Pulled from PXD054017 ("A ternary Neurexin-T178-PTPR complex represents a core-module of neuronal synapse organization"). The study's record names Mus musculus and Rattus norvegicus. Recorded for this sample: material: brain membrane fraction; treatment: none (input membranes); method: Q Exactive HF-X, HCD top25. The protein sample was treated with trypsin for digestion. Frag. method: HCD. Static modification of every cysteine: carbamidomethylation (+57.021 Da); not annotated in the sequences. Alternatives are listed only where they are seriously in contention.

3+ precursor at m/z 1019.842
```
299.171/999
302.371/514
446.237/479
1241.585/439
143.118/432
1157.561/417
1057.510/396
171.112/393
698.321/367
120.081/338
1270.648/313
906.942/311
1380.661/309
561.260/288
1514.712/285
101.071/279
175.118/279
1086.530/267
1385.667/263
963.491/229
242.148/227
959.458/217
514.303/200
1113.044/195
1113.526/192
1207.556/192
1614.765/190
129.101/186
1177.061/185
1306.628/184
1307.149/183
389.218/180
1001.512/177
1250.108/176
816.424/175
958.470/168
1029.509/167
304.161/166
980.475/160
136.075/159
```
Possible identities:
1) GIQFLQEQGMLGAAVEDIAQFLHQEER - 0.99
Modifications: none | Chemical formula: C134H209N37O43S | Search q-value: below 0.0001 | Order not fixed by the main ion series: G1-I2, Q6-E7, G12-V15, F21-L22, Q24-E25
Peak labels: 101.07 immonium Q, 120.08 immonium F, 143.12 a2, 171.11 b2, 175.12 y1, 242.15 internal IQ, 299.17 b3, 304.16 y2, 389.22 internal IQF, 446.24 b4, 561.26 y4, 698.32 y5, 816.42 b7, 906.94 y16++, 958.47 y7, 963.49 y17++, 1001.51 b9, 1057.51 y19++, 1086.53 y8, 1113.04 y20-NH3++, 1157.56 y9, 1177.06 y21-H2O++, 1241.59 y22-NH3++, 1250.11 y22++, 1270.65 y10, 1306.63 y23++, 1307.15 y23++ iso1, 1385.67 y11, 1514.71 y12